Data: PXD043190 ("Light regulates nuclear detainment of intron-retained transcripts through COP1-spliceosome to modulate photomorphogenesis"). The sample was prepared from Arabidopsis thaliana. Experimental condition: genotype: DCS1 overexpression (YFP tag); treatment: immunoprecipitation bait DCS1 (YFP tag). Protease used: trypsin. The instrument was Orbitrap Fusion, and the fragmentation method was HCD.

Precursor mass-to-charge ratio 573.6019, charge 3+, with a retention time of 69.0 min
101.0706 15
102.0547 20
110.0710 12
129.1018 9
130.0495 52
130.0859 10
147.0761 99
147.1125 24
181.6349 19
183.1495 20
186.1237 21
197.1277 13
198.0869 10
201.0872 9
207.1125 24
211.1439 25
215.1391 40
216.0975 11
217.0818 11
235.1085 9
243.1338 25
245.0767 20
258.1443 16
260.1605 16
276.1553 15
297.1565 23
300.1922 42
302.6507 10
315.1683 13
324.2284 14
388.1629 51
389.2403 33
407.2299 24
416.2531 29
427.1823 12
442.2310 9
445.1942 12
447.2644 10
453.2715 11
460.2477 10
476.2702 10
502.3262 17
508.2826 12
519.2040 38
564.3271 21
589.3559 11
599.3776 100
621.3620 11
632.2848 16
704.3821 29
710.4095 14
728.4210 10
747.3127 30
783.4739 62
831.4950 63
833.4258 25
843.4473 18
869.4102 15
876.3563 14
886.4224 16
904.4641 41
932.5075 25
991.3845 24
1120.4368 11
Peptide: SYHMIDEDEPLLEK
Chance of being right: 75%
Alternatives: AYH[Oxidation]MIDEDEPLLEK - 10%
Different peptides fit this precursor.
Precursor neutral mass: 1717.784 Da
Peak annotations, assuming the first:
101.0706 15 ?
102.0547 20 E immonium
110.0710 12 H immonium
129.1018 9 y(1)-H2O
130.0495 52 ?
130.0859 10 y(1)-NH3
147.0761 99 ?
147.1125 24 y(1)
181.6349 19 ?
183.1495 20 ?
186.1237 21 ?
197.1277 13 ?
198.0869 10 ?
201.0872 9 ?
207.1125 24 ?
211.1439 25 ?
215.1391 40 ?
216.0975 11 ?
217.0818 11 ?
235.1085 9 ?
243.1338 25 ?
245.0767 20 ?
258.1443 16 y(2)-H2O
260.1605 16 ?
276.1553 15 y(2)
297.1565 23 ?
300.1922 42 y(5)++
302.6507 10 ?
315.1683 13 ?
324.2284 14 int PLL
388.1629 51 b(3)
389.2403 33 y(3)
407.2299 24 ?
416.2531 29 ?
427.1823 12 ?
442.2310 9 ?
445.1942 12 ?
447.2644 10 ?
453.2715 11 int EPLL
460.2477 10 ?
476.2702 10 ?
502.3262 17 y(4)
508.2826 12 ?
519.2040 38 b(4)
564.3271 21 ?
589.3559 11 ?
599.3776 100 y(5)
621.3620 11 ?
632.2848 16 b(5)
704.3821 29 ?
710.4095 14 y(6)-H2O
728.4210 10 y(6)
747.3127 30 b(6)
783.4739 62 ?
831.4950 63 ?
833.4258 25 ?
843.4473 18 y(7)
869.4102 15 ?
876.3563 14 b(7)
886.4224 16 ?
904.4641 41 ?
932.5075 25 ?
991.3845 24 b(8)
1120.4368 11 b(9)